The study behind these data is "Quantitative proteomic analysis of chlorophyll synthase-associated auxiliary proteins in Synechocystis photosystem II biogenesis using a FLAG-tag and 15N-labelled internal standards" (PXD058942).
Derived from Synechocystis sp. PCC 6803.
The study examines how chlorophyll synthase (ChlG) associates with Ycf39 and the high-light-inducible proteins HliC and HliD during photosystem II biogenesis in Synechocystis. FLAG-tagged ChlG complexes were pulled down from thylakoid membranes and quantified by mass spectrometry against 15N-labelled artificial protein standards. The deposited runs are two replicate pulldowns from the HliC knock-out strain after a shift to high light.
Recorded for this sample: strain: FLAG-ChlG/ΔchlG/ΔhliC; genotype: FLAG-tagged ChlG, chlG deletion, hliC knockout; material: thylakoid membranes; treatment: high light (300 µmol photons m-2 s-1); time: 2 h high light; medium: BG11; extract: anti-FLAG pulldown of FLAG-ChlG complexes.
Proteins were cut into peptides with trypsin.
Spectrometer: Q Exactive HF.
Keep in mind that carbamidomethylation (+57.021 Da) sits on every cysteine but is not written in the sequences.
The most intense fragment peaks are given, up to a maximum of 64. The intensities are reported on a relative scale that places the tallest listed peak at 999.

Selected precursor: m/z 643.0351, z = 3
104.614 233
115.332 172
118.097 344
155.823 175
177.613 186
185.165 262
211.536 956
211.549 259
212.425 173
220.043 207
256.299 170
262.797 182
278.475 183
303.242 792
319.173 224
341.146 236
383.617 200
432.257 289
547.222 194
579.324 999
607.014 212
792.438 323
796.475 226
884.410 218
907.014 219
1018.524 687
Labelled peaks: 319.173 (y3); 432.257 (y4); 579.324 (y5); 792.438 (y7); 1018.524 (y9); 796.475 (b7); 185.165 (a2); 341.146 (internal-PEN)
Sequence: VLLILDEIPENVFLSGR (prob. 90%)
Mods: none
Chemical formula: C89H147N21O26
Calculated monoisotopic mass: 1926.0826 Da
Cleavages seen: 6 of 16
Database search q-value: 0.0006
Protein match: Large ribosomal subunit protein uL4 (rplD, P73319)
Protein's organism: Synechocystis sp.
Neutral mass: 1926.083 Da
Stretches of unproven order: V1-E7, P9-E10, N11-V12, S15-R17